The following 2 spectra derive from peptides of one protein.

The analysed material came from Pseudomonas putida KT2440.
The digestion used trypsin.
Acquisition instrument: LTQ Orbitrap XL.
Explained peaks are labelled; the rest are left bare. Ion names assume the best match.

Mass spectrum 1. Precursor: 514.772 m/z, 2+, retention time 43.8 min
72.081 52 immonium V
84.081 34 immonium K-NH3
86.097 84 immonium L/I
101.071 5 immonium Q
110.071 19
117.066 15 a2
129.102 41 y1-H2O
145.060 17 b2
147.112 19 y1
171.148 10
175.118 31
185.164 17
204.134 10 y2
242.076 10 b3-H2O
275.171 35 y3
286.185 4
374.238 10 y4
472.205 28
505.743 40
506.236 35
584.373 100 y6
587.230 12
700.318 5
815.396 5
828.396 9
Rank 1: GSDGQPLVAGK [99%]

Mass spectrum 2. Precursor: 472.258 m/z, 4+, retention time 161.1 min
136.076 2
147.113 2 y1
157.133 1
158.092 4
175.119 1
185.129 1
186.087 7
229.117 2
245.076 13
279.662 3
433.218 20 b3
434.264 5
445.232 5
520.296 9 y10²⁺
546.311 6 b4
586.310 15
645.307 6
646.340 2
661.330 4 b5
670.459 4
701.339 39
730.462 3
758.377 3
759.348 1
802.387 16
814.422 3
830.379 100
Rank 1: RFEIDSVATHALANTLK [90%]

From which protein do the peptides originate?
ThiJ/PfpI family protein (PP_2491, Q88K02).

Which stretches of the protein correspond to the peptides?
RFEIDSVATHALANTLK (69-85), GSDGQPLVAGK (144-154).

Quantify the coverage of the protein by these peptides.
Out of 225 residues, 28; that is 12%.